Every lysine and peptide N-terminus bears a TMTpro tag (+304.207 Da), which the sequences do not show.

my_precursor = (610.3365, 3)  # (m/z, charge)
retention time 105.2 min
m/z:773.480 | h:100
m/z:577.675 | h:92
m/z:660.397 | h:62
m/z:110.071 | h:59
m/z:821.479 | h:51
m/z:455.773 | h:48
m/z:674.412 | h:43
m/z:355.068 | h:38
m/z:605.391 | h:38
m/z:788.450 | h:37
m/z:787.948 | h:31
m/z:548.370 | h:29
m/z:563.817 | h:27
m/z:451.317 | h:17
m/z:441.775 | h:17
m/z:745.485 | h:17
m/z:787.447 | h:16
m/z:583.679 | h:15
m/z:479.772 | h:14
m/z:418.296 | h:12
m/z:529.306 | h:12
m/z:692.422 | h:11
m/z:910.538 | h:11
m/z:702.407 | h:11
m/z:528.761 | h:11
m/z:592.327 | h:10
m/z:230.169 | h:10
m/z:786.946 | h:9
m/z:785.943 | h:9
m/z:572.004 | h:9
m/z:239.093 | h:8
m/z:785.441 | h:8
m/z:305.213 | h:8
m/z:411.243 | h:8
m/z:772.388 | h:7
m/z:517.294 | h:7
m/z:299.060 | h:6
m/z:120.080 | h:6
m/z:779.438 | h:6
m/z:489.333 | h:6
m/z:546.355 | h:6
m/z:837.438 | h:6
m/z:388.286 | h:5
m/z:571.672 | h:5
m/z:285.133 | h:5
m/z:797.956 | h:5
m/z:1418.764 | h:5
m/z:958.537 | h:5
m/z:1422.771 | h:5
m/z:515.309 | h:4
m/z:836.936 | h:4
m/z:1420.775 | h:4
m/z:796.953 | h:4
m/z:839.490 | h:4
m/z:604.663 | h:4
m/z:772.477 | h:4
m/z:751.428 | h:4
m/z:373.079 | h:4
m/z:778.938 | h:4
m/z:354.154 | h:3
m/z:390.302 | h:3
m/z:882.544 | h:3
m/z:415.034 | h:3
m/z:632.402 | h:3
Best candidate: LAGNLHFS(ph)GPK
Estimated probability: 0.99
Mods: phosphorylation on S8
Formula: C68[13C]14H132N17[15N]4O23P
Precursor mass error: -0.9 ppm
Cleavages seen: 10 of 10
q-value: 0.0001
Neutral mass: 1827.988 Da
Order taken from the database: none
Annotation:
m/z:773.480 | h:100 | id:b5
m/z:577.675 | h:92 | id:precursor-H3PO4+++
m/z:660.397 | h:62 | id:b4
m/z:110.071 | h:59 | id:H immonium
m/z:821.479 | h:51 | id:y5-H3PO4
m/z:455.773 | h:48 | id:b6++
m/z:674.412 | h:43 | id:y4-H3PO4
m/z:355.068 | h:38 | id:?
m/z:605.391 | h:38 | id:y3
m/z:788.450 | h:37 | id:?
m/z:787.948 | h:31 | id:?
m/z:548.370 | h:29 | id:y2
m/z:563.817 | h:27 | id:b8-H3PO4++
m/z:451.317 | h:17 | id:y1
m/z:441.775 | h:17 | id:?
m/z:745.485 | h:17 | id:a5
m/z:787.447 | h:16 | id:?
m/z:583.679 | h:15 | id:?
m/z:479.772 | h:14 | id:y6-H3PO4++
m/z:418.296 | h:12 | id:b1
m/z:529.306 | h:12 | id:b7++
m/z:692.422 | h:11 | id:?
m/z:910.538 | h:11 | id:b6
m/z:702.407 | h:11 | id:?
m/z:528.761 | h:11 | id:y6++
m/z:592.327 | h:10 | id:b9-H3PO4++
m/z:230.169 | h:10 | id:?
m/z:786.946 | h:9 | id:?
m/z:785.943 | h:9 | id:?
m/z:572.004 | h:9 | id:?
m/z:239.093 | h:8 | id:?
m/z:785.441 | h:8 | id:?
m/z:305.213 | h:8 | id:intact tag
m/z:411.243 | h:8 | id:y5-H3PO4++
m/z:772.388 | h:7 | id:y4
m/z:517.294 | h:7 | id:?
m/z:299.060 | h:6 | id:?
m/z:120.080 | h:6 | id:F immonium
m/z:779.438 | h:6 | id:?
m/z:489.333 | h:6 | id:b2
m/z:546.355 | h:6 | id:b3
m/z:837.438 | h:6 | id:?
m/z:388.286 | h:5 | id:?
m/z:571.672 | h:5 | id:?
m/z:285.133 | h:5 | id:internal-HF
m/z:797.956 | h:5 | id:?
m/z:1418.764 | h:5 | id:?
m/z:958.537 | h:5 | id:y6-H3PO4
m/z:1422.771 | h:5 | id:?
m/z:515.309 | h:4 | id:?
m/z:836.936 | h:4 | id:?
m/z:1420.775 | h:4 | id:?
m/z:796.953 | h:4 | id:?
m/z:839.490 | h:4 | id:?
m/z:604.663 | h:4 | id:precursor-NH3+++
m/z:772.477 | h:4 | id:?
m/z:751.428 | h:4 | id:?
m/z:373.079 | h:4 | id:?
m/z:778.938 | h:4 | id:?
m/z:354.154 | h:3 | id:?
m/z:390.302 | h:3 | id:a1
m/z:882.544 | h:3 | id:a6
m/z:415.034 | h:3 | id:?
m/z:632.402 | h:3 | id:a4

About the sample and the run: Recorded for this sample: fraction: 7. Digestion enzyme: trypsin. Frag. method: HCD.